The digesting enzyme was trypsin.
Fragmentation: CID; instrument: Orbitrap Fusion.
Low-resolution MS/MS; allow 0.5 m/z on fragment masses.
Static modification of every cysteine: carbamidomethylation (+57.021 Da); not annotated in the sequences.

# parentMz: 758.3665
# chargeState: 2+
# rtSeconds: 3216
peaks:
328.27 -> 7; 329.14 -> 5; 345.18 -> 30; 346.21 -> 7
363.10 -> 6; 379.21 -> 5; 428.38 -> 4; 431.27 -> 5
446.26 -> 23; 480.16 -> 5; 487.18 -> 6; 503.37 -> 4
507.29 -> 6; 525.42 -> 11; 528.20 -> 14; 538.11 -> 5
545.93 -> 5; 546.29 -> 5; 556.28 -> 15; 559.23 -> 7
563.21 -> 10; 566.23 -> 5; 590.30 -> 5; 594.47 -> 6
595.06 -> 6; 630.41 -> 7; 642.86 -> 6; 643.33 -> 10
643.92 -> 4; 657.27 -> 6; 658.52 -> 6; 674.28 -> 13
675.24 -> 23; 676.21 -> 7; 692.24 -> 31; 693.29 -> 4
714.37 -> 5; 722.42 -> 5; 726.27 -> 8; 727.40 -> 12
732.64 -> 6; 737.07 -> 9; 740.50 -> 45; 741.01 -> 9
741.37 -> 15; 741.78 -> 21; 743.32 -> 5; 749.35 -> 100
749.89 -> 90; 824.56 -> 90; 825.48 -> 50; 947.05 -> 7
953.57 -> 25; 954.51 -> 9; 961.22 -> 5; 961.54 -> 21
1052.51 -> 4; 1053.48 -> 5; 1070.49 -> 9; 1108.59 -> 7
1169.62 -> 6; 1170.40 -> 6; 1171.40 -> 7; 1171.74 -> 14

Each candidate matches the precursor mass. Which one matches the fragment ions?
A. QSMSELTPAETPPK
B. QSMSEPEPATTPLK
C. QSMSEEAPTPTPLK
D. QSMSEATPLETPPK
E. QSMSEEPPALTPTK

Select E (QSMSEEPPALTPTK).

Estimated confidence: high, 99%
Fragment assignments:
mz,ion
345.18,y3
446.26,y4
559.23,y5
630.41,y6
727.40,y7
824.56,y8
953.57,y9
1169.62,y11
563.21,b5
692.24,b6
1070.49,b10
1171.40,b11
328.27,y3-NH3
546.29,b5-NH3
674.28,b6-H2O
675.24,b6-NH3
1052.51,b10-H2O
1053.48,b10-NH3
749.35,parent-H2O++
676.21,b6-NH3 M+1
693.29,b6 M+1
825.48,y8 M+1
954.51,y9 M+1